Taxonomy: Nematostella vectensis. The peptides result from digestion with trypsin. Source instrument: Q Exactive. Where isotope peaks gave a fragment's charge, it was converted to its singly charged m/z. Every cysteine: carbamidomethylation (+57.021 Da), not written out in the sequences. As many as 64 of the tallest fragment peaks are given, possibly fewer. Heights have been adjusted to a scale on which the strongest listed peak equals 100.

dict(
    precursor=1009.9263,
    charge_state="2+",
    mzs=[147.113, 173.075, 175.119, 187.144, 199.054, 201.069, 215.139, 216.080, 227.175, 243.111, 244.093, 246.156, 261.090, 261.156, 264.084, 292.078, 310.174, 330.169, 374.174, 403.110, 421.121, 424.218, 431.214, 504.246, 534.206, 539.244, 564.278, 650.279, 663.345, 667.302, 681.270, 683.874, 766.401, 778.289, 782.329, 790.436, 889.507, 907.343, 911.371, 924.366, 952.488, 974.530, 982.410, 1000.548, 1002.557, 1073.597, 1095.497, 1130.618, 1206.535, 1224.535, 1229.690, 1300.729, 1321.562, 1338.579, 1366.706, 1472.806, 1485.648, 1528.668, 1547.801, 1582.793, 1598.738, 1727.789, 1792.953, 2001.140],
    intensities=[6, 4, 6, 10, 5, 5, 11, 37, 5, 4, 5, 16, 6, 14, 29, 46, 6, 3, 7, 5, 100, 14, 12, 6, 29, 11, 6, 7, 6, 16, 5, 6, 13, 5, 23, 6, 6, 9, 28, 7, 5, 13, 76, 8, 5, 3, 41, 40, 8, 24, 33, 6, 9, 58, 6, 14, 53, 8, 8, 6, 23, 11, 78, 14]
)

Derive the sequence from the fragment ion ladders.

Precursor m/z = 1009.9263, charge = 2+, neutral mass = 2017.838 Da.

y series, C-terminal end first, starting from the mass of water plus a proton (19.018):
y1 147.113: +128.095 = K
y2 310.174: +163.061 = Y
y3 424.218: +114.044 = N
y4 539.244: +115.026 = D
y5 667.302: +128.058 = Q
y6 782.329: +115.027 = D
y7 911.371: +129.042 = E
y8 982.410: +71.039 = A
y9 1095.497: +113.087 = L/I
y10 1224.535: +129.038 = E
y11 1338.579: +114.044 = N
y12 1485.648: +147.069 = F
y13 1598.738: +113.090 = L/I
y14 1727.789: +129.051 = E
Remainder from the last y ion to MH+: 291.06 = a gap consistent with C(+57.02) + M

b ladder from the N-terminus, baseline proton = 1.007:
b2 292.078: +291.071 = a gap consistent with C(+57.02) + M
b3 421.121: +129.043 = E
b4 534.206: +113.085 = L/I
b5 681.270: +147.064 = F
b7 924.366: +243.096 = a gap consistent with D + Q, or E + N, or G + W

From these steps alone: <gap 291.071>ELFNELAEDQDNYK. Read L as L or I.

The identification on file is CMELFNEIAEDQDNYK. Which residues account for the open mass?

C(+57.02)M accounts for the 291.071 gap (calc. 291.071).
Total: 2017.840 Da calculated, 2017.838 Da from the precursor.

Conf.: very high
Peak identities: 421.121 (b3), 982.410 (y8), 1338.579 (y11), 1485.648 (y12), 292.078 (b2), 1095.497 (y9), 534.206 (b4), 264.084 (a2), 911.371 (y7), 1224.535 (y10), 1598.738 (y13), 782.329 (y6), 667.302 (y5), 424.218 (y3), 539.244 (y4), 1727.789 (y14), 1321.562 (y11-NH3), 1206.535 (y10-H2O), 924.366 (b7), 650.279 (y5-NH3), 374.174 (internal MEL), 147.113 (y1), 310.174 (y2), 504.246 (internal ELFN), 261.090 (internal ME), 681.270 (b5), 244.093 (internal NE), 778.289 (b6-NH3), 403.110 (b3-H2O)